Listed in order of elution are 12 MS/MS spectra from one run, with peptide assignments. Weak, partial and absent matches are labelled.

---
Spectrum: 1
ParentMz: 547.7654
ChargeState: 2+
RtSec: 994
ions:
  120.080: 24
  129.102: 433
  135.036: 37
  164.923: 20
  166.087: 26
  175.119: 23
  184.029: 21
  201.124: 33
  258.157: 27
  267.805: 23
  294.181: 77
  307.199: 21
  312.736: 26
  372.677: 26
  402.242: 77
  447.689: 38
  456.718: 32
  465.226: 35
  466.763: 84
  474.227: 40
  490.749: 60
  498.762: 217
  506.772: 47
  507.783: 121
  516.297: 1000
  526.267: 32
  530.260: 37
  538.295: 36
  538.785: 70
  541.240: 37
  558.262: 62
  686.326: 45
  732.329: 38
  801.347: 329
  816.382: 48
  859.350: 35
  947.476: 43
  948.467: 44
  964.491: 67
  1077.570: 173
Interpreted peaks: y1 = 166.09; y2 = 294.18; b2 = 258.16; b5 = 558.26; b6 = 686.33; b7 = 801.35; b8++ = 465.23; b5-NH3 = 541.24; b8-NH3++ = 456.72; immonium F = 120.08
Proposed peptide: TREGNQDKF
Confidence: 90%
Formula: C45H71N15O17
Calculated mass: 1093.5152 Da
Precursor mass error: +0.9 ppm
Matched intensity: 19%
Protein match: Integrin alpha-6 (ITGA6, P23229)
Organism: Homo sapiens

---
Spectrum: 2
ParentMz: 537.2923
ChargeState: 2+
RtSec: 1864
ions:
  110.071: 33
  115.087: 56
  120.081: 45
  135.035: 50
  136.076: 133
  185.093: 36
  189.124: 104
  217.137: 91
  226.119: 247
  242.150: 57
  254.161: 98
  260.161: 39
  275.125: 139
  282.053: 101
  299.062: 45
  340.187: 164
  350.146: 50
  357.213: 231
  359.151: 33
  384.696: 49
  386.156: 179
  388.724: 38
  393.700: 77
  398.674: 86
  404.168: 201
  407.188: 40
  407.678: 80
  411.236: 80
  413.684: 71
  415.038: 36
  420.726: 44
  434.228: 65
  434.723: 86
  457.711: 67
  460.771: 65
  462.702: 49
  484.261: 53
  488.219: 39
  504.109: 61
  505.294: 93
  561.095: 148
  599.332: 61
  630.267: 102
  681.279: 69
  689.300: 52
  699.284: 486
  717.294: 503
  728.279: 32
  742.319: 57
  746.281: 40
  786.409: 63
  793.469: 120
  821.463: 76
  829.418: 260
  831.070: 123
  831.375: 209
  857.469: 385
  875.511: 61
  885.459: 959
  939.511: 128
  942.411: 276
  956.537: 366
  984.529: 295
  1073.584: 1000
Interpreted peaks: none
Proposed peptide: unidentified
A peptide near this m/z would explain some peaks: HHEPESPQL, charge 2, m/z 537.26; its peaks: y2 = 260.16; b2 = 275.13; y3 = 357.21; b3 = 404.17; b5 = 630.27; b6 = 717.29; b8 = 942.41

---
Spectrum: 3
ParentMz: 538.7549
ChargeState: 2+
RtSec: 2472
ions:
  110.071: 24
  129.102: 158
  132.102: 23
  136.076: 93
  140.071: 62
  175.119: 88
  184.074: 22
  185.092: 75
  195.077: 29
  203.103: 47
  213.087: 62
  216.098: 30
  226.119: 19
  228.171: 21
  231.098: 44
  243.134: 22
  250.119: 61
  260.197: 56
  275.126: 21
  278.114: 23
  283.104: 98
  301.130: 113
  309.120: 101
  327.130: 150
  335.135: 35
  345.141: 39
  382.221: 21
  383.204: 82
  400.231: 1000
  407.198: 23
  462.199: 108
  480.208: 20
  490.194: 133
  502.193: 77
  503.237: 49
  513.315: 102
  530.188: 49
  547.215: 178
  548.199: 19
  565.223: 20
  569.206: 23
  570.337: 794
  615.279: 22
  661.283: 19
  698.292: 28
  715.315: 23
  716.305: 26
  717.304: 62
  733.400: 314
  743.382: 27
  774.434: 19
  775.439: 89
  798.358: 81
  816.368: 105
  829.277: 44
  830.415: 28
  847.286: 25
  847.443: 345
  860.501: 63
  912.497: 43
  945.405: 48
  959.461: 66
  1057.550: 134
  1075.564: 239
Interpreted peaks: y1 = 132.10; b2 = 275.13; b4 = 503.24; b6 = 715.32; b7 = 816.37; b8 = 945.41; y2-H2O = 243.13; b7-H2O = 798.36; immonium H = 110.07
Proposed peptide: HHLDPDTEL
Confidence: 80%
Probably co-isolated: ETNYGIPQR, charge 2, m/z 539.27; its peaks: y1 = 175.12; b2 = 231.10; b3 = 345.14; y3 = 400.23; y4 = 513.32; b5 = 565.22; y5 = 570.34; y6 = 733.40; y7 = 847.44

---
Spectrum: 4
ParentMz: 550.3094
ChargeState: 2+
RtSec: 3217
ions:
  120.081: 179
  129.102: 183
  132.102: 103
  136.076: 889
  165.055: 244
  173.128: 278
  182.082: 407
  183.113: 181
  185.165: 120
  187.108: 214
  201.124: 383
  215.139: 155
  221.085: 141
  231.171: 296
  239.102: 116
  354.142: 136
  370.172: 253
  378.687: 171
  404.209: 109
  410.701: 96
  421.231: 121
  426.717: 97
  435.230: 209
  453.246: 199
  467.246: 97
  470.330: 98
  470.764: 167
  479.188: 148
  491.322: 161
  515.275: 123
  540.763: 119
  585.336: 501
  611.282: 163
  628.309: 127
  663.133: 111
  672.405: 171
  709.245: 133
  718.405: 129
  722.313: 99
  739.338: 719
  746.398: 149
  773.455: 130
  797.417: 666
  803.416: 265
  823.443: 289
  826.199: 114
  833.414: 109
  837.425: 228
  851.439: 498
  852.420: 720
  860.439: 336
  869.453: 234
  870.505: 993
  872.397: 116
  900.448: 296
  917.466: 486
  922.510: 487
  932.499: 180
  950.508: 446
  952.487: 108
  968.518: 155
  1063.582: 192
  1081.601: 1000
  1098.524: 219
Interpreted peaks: y1 = 132.10; y2 = 231.17; b5 = 628.31; b6++ = 378.69; b7 = 869.45; b7++ = 435.23; b8 = 968.52; b3-H2O = 354.14; b5-NH3 = 611.28; b6-NH3 = 739.34; b6-NH3++ = 370.17; b7-H2O = 851.44; b7-NH3 = 852.42; b7-NH3++ = 426.72; b8-H2O = 950.51
Proposed peptide: QQDKQQLVL
Confidence: 85%
Formula: C47H82N14O16
Calculated mass: 1098.6033 Da
Precursor mass error: +0.8 ppm
Matched intensity: 26%
Protein match: Breast cancer type 2 susceptibility protein (BRCA2, P51587)
Organism: Homo sapiens

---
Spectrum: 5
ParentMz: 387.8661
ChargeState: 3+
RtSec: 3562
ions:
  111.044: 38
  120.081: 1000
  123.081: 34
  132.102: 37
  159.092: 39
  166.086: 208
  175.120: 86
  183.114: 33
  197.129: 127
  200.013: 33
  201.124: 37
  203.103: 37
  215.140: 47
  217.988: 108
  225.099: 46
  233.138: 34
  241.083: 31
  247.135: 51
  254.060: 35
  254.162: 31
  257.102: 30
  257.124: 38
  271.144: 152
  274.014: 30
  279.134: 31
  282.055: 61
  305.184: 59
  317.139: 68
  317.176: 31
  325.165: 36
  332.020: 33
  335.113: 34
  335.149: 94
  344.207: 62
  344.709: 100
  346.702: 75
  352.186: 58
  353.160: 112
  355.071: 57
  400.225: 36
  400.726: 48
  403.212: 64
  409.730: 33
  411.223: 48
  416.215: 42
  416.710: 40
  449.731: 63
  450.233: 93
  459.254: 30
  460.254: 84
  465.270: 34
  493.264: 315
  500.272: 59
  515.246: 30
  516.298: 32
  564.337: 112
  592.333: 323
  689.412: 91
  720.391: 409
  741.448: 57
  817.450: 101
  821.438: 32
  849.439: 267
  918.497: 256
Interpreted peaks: y1 = 166.09; b4 = 493.26; b4++ = 247.14; b5 = 592.33; b6 = 720.39; b7 = 849.44; b6-NH3++ = 352.19; b7-H2O++ = 416.22; b7-NH3++ = 416.71; a4 = 465.27; a5 = 564.34; a7 = 821.44; immonium F = 120.08
Proposed peptide: QRAHVQEFF
Confidence: 80%

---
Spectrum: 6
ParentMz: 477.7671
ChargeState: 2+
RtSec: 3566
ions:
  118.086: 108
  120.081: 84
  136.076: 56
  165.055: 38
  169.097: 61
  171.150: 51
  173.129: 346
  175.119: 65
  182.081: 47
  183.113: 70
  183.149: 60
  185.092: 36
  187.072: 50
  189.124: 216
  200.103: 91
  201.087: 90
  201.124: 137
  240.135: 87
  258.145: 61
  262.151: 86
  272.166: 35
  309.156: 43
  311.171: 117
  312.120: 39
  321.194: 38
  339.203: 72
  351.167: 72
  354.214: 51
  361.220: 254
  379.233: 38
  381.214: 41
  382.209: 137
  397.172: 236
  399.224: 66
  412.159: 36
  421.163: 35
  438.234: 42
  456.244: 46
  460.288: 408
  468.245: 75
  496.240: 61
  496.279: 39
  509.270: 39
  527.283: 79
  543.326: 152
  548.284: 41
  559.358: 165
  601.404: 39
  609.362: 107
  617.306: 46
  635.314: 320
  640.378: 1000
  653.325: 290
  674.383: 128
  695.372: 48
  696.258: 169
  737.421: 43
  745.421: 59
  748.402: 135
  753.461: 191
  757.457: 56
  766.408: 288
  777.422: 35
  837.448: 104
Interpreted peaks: y1 = 118.09; y2 = 189.12; b2 = 169.10; b3 = 240.14; b4 = 311.17; b5 = 382.21; b8 = 653.33; b9 = 766.41; b10 = 837.45; b7-H2O = 548.28; b8-H2O = 635.31; b9-H2O = 748.40; a5 = 354.21; internal PSSLA = 456.24
Proposed peptide: APAAAPSSLAV
Confidence: 98%
Formula: C42H71N11O14
Calculated mass: 953.5182 Da
Precursor mass error: +1.5 ppm
Matched intensity: 27%
Protein match: Small integral membrane protein 10-like protein 1 (SMIM10L1, P0DMW3)
Organism: Homo sapiens

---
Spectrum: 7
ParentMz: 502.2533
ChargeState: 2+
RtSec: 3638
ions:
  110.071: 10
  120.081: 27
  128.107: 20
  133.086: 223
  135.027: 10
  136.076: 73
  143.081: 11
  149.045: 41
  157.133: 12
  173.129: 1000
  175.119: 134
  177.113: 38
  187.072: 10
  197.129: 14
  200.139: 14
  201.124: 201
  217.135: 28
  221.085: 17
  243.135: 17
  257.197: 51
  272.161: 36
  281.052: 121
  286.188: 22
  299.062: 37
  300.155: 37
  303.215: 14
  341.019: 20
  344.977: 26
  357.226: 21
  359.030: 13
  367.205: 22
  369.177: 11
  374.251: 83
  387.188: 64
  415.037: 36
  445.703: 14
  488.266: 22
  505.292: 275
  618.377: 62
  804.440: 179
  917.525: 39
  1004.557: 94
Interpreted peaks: none
Proposed peptide: not identified
A peptide near this m/z would explain some peaks: SLADIMAKR, charge 2, m/z 502.78; its peaks: y1 = 175.12; b2 = 201.12; b3 = 272.16; y2 = 303.22; y3 = 374.25; b4 = 387.19; y4 = 505.29; y5 = 618.38; y7 = 804.44; y8 = 917.53

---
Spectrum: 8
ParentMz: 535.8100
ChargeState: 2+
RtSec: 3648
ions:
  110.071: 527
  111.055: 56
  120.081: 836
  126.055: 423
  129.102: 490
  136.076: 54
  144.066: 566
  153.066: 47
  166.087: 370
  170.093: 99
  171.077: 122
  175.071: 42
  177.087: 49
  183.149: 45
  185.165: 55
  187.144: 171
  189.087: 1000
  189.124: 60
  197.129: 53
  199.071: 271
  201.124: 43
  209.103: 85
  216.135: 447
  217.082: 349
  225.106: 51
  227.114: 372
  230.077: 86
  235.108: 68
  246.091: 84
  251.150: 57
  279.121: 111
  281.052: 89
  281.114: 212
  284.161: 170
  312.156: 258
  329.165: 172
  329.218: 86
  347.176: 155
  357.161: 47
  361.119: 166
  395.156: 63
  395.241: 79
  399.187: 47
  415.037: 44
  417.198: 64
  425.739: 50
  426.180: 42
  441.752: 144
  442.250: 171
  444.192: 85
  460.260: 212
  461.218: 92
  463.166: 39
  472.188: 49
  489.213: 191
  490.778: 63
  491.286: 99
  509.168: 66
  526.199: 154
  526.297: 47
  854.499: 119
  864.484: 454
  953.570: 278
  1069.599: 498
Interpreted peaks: none
Proposed peptide: none found

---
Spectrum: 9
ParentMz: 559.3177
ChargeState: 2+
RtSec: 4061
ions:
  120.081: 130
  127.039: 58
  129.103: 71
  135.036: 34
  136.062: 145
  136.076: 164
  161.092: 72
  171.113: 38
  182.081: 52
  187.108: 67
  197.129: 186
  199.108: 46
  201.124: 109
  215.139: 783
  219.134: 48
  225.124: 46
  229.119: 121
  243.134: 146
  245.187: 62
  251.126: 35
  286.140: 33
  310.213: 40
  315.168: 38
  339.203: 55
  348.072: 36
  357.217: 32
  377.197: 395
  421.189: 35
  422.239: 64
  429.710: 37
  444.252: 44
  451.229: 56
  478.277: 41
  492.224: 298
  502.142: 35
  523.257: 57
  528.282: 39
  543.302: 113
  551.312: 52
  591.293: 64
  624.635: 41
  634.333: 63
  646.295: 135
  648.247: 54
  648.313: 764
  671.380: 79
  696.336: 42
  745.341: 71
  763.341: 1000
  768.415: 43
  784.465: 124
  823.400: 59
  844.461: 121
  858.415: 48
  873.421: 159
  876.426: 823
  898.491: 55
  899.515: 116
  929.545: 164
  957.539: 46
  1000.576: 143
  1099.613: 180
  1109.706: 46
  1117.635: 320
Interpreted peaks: none
Proposed peptide: not identified

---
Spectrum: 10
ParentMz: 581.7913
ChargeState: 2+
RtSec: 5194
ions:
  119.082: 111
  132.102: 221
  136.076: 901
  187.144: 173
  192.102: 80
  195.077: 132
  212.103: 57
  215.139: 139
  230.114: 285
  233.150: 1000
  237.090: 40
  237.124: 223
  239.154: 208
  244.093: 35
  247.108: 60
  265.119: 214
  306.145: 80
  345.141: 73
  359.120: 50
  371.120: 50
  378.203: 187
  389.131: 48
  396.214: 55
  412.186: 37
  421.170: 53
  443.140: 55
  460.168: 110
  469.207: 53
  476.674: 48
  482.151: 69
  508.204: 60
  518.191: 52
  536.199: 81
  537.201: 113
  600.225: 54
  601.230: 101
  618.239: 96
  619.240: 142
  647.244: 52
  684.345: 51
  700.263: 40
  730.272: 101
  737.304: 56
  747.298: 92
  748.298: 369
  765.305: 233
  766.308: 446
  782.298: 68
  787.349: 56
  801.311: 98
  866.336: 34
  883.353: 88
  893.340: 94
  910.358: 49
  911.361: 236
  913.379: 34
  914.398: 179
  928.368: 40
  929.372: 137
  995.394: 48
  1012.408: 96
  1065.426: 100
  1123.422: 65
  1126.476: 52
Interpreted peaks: none
Proposed peptide: unassigned

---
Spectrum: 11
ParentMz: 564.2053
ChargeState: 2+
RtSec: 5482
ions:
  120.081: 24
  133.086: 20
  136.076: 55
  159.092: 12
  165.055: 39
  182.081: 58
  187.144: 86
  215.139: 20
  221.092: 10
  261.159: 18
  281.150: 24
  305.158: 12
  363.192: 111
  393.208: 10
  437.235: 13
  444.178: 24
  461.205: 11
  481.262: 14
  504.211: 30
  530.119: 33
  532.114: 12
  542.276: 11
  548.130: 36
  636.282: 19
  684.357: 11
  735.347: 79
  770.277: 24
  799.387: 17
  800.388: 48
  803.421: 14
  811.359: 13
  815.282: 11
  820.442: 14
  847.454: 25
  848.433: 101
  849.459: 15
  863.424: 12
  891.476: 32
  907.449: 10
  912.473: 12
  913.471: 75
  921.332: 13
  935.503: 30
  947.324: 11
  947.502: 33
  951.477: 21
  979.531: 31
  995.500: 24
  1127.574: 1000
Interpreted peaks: none
Proposed peptide: unknown

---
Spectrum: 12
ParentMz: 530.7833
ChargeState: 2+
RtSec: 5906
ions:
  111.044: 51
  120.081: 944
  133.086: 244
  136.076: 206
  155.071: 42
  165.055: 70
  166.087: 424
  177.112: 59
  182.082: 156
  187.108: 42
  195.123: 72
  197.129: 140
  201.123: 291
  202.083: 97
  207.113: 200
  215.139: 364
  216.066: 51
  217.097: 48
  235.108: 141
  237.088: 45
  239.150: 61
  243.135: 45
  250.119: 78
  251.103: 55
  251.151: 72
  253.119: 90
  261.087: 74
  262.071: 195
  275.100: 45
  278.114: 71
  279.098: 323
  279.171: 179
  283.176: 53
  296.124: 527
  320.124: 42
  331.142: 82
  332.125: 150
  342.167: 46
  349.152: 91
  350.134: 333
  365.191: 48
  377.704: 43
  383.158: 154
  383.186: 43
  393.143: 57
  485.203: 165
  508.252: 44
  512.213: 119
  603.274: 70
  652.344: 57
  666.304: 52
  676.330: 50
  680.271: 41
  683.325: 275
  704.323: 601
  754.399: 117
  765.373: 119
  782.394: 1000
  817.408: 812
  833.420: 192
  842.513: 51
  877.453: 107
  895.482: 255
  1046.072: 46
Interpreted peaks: y1 = 166.09; y2 = 279.17; b2 = 251.15; b3 = 365.19; b6 = 683.33; b6++ = 342.17; b7 = 782.39; b8 = 895.48; b6-NH3 = 666.30; b7-NH3 = 765.37; b7-NH3++ = 383.19; a7 = 754.40; immonium F = 120.08
Proposed peptide: IHNNFGVLF
Confidence: 85%
Formula: C51H73N13O12
Calculated mass: 1059.5502 Da
Precursor mass error: +1.8 ppm
Matched intensity: 33%
Protein match: Leukocyte surface antigen CD53 (CD53, P19397)
Organism: Homo sapiens

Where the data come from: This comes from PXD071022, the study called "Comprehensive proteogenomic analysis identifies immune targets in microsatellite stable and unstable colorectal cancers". The sample was prepared from Homo sapiens. Sample details: material: primary tumor tissue (colon); clinical group: colorectal adenocarcinoma; extract: HLA class I peptides (W6/32 immunoprecipitation). The experiment did not involve protease digestion of the sample. Measured on Orbitrap Ascend.